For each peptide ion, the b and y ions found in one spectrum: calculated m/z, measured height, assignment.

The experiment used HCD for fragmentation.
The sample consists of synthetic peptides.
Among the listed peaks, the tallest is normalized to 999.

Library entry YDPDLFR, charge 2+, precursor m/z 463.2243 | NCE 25
175.119	10	y1
279.098	220	b2
322.187	20	y2
324.179	999	y5++
381.693	30	y6++
435.271	90	y3
550.298	90	y4
647.351	739	y5
762.378	60	y6

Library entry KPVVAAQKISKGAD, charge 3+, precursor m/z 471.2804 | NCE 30
134.045	150	y1
205.082	20	y2
226.155	40	b2
262.103	30	y3
325.223	30	b3
359.708	100	y7++
390.198	60	y4
424.292	30	b4
477.230	270	y5
494.775	90	y10++
495.329	90	b5
511.821	50	b10++
544.309	270	y11++
566.366	170	b6
590.314	490	y6
593.843	180	y12++
604.380	40	b12++
642.370	999	y13++
694.425	120	b7
718.409	190	y7
846.468	40	y8
917.505	70	y9
988.542	130	y10
1087.611	110	y11

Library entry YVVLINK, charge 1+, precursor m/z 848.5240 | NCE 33
147.113	50	y1
261.156	390	y2
263.139	679	b2
362.207	999	b3
374.240	260	y3
475.292	440	b4
487.324	240	y4
586.392	130	y5
588.376	70	b5
702.419	10	b6

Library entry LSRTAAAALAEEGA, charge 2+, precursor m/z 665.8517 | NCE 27
147.076	220	y2
201.123	20	b2
276.119	290	y3
357.224	30	b3
371.714	200	b8++
405.162	140	y4
428.256	639	b9++
458.272	10	b4
463.775	599	b10++
476.199	160	y5
528.296	380	b11++
529.309	50	b5
589.283	80	y6
592.817	160	b12++
600.346	140	b6
621.328	80	b13++
660.320	40	y7
671.383	260	b7
731.357	10	y8
742.421	709	b8
855.505	999	b9
926.542	749	b10
1055.584	679	b11
1184.627	100	b12

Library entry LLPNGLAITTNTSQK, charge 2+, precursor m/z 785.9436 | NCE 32
147.113	150	y1
227.175	130	b2
275.171	60	y2
362.203	110	y3
390.198	20	y7++
463.251	70	y4
495.293	30	b5
577.294	100	y5
608.377	20	b6
672.859	999	y13++
678.342	260	y6
729.402	80	y14++
779.389	789	y7
892.473	619	y8
963.511	959	y9
1076.595	160	y10
1133.616	350	y11
1247.659	170	y12
1344.712	250	y13

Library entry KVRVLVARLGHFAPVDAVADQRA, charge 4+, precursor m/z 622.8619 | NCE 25
280.643	20	y5++
330.177	40	y6++
365.696	10	y7++
374.215	220	y3
410.603	20	b11+++
459.626	100	b12+++
483.305	350	b13+++
489.242	190	y4
515.656	80	b14+++
521.270	390	y10++
548.679	110	b15+++
556.788	10	y11++
560.279	599	y5
587.021	749	b16+++
610.700	659	b17+++
615.401	190	b11++
643.723	90	b18+++
659.347	200	y6
667.402	30	b19+++
688.935	70	b12++
705.744	30	b20+++
724.454	999	b13++
730.384	100	y7
822.515	60	b15++
845.411	240	y8
880.028	200	b16++
915.547	430	b17++
944.480	30	y9
965.081	30	b18++
1041.532	90	y10

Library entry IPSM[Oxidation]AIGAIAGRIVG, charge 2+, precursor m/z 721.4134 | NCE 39
211.144	90	b2
298.176	70	b3
444.293	20	y4
445.212	60	b4
501.314	110	y5
516.249	130	b5
572.352	210	y6
577.821	30	b12++
664.871	30	y14++
685.436	180	y7
756.473	150	y8
813.494	999	y9
926.578	380	y10
997.615	290	y11
1144.651	20	y12
1231.683	60	y13

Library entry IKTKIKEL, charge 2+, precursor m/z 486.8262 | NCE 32
132.102	120	y1
242.186	410	b2
261.145	50	y2
343.234	230	b3
389.239	350	y3
421.279	200	b7++
430.284	589	y7++
471.329	180	b4
502.324	160	y4
584.413	70	b5
630.419	140	y5
712.508	70	b6
731.466	999	y6
841.551	130	b7
859.561	380	y7

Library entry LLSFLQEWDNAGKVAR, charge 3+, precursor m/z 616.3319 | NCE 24
227.175	230	b2
314.207	40	b3
358.214	10	y7++
461.276	20	b4
508.767	30	y9++
530.341	10	y5
573.289	80	y10++
637.318	180	y11++
693.860	180	y12++
715.421	20	y7
767.394	140	y13++
810.910	999	y14++
867.452	70	y15++
1016.527	10	y9

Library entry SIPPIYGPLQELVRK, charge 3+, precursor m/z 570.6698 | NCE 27
201.123	111	b2
515.366	28	y4
601.848	28	y10++
644.409	55	y5
658.390	28	y11++
706.917	250	y12++
755.443	999	y13++

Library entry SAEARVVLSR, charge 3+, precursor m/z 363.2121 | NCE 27
159.076	110	b2
175.119	60	y1
262.151	30	y2
365.240	20	y6++
375.235	80	y3
400.759	400	y7++
465.280	999	y8++
474.303	50	y4
500.799	370	y9++
515.257	10	b5
573.372	40	y5
614.326	10	b6

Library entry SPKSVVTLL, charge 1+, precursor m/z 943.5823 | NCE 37
185.092	629	b2
313.187	609	b3
400.219	999	b4
499.287	679	b5
598.356	490	b6
699.404	210	b7

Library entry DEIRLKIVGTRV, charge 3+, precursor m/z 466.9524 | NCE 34
118.086	260	y1
245.077	190	b2
257.635	10	b4++
266.166	40	y5++
274.187	30	y2
322.708	10	y6++
375.235	90	y3
378.224	30	b6++
386.756	10	y7++
432.257	999	y4
434.766	230	b7++
484.300	90	b8++
514.262	100	b4
521.348	60	y9++
531.325	699	y5
577.890	160	y10++
627.346	50	b5
642.411	20	y11++
644.409	160	y6
755.441	290	b6
868.525	30	b7

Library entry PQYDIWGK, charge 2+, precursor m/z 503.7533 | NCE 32
147.113	460	y1
204.134	769	y2
226.119	999	b2
389.182	70	b3
390.214	759	y3
455.227	20	y7++
504.209	190	b4
617.293	180	b5
618.325	260	y5
781.388	969	y6
860.394	40	b7
909.446	420	y7